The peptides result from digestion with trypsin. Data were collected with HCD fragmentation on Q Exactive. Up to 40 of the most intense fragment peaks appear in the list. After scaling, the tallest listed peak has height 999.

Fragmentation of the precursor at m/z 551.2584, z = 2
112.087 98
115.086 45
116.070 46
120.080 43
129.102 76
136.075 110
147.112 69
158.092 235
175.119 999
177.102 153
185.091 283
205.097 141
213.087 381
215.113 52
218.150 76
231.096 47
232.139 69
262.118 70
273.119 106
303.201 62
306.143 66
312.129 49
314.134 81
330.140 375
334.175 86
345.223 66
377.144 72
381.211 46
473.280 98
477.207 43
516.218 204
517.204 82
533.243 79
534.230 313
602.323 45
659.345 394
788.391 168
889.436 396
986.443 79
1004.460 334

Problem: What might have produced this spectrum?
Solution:
1. PDTEGEQLGR | 90%

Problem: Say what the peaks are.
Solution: 112.087 [R-NH3 immonium]; 158.092 [y1-NH3]; 175.119 [y1]; 185.091 [a2]; 213.087 [b2]; 215.113 [y2-NH3]; 231.096 [internal-TE]; 232.139 [y2]; 314.134 [b3]; 345.223 [y3]; 473.280 [y4]; 602.323 [y5]; 659.345 [y6]; 788.391 [y7]; 889.436 [y8]; 986.443 [y9-H2O]; 1004.460 [y9]

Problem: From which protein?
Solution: Histidine kinase/HSP90-like ATPase domain-containing protein (BJF96_g10073, A0AA44W839), residues 159 to 168 (shared; other genes: 1).